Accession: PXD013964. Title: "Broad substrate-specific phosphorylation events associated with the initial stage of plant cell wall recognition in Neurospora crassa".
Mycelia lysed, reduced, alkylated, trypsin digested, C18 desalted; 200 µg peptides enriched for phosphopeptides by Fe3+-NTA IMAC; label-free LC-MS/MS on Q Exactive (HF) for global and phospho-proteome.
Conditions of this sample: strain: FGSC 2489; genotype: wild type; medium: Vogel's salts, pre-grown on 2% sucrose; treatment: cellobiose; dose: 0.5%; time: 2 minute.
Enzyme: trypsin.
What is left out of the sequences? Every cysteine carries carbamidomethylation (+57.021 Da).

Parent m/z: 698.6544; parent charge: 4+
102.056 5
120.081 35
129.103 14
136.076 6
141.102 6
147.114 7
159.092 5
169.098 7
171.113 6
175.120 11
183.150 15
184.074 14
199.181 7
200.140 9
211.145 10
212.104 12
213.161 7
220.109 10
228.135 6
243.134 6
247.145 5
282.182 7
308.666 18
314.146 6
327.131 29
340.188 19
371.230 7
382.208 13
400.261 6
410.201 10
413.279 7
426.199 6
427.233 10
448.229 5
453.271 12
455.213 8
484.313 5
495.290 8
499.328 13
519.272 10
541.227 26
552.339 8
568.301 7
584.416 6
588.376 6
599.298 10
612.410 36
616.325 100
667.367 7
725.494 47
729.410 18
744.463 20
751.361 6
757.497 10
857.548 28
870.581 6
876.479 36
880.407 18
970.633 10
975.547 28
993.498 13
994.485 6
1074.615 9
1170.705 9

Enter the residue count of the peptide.
The peptide has 25 residues.

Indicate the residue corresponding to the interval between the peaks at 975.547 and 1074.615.
The step is 99.068; valine (V) has residue mass 99.068 and matches it.

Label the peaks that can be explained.
102.056 immonium E | 120.081 immonium F | 141.102 int PA-CO | 169.098 int PA | 175.120 y(1) | 183.150 int IP-CO | 200.140 b(2) | 211.145 int IP | 212.104 int PN | 213.161 int LV | 243.134 int IE | 247.145 int VF | 282.182 int LPA | 308.666 y(5)²⁺ | 327.131 int PND | 340.188 int PIE | 371.230 int ASLV | 400.261 b(4) | 413.279 int SLVL | 426.199 int PNDV | 453.271 int PIEL | 455.213 int DPIE | 499.328 b(5) | 519.272 y(4) | 541.227 int PNDVD | 552.339 int PIELV | 584.416 a(6) | 599.298 y(5)-NH3 | 612.410 b(6) | 616.325 y(5) | 725.494 b(7) | 729.410 y(6) | 876.479 y(7) | 975.547 y(8) | 1074.615 y(9)

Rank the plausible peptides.
KASLVLIPNDVDPIELVVFLPALCR, probability 0.99

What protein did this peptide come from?
60S ribosomal protein L8 (NCU04779, Q7S630), residues 99 to 123.